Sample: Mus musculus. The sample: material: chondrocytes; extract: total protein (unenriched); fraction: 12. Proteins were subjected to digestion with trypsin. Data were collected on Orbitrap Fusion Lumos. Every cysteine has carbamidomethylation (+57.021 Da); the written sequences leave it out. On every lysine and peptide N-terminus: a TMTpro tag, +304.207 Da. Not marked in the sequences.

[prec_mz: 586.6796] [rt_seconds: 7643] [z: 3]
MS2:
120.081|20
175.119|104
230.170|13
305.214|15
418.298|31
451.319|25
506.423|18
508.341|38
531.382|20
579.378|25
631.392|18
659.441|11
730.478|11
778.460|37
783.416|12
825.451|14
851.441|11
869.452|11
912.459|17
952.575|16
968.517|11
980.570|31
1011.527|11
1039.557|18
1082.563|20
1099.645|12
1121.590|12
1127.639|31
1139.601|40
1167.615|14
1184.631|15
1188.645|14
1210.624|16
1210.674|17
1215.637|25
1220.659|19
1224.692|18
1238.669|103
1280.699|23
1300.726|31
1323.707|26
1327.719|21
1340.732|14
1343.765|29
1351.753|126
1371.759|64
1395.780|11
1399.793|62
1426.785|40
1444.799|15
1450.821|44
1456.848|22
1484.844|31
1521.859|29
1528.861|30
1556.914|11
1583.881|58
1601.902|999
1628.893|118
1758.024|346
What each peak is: 1758.024 = prec, 175.119 = y1, 1371.759 = b9, 778.460 = y6, 1484.844 = b10, 418.298 = b1, 980.570 = b6, 1127.639 = b7, 1343.765 = a9, 1323.707 = y11-NH3, 1456.848 = a10, 120.081 = imm F, 531.382 = b2, 1082.563 = y9-NH3, 631.392 = y5, 1224.692 = b8, 912.459 = y7-NH3, 1210.624 = y10-NH3, 952.575 = a6, 305.214 = intact tag, 1340.732 = y11, 1099.645 = a7, 659.441 = b3, 1011.527 = y8-NH3, 730.478 = b4
Ranking:
* ILQAVEFPFLVR with a sodium ion in place of a proton (+21.982 Da); the site is not settled, probability 90%
Protein match: cAMP-dependent protein kinase catalytic subunit beta (Prkacb, P68181) | Position in protein: 95-106 | Organism: Mus musculus | Neutral mass: 1757.017 Da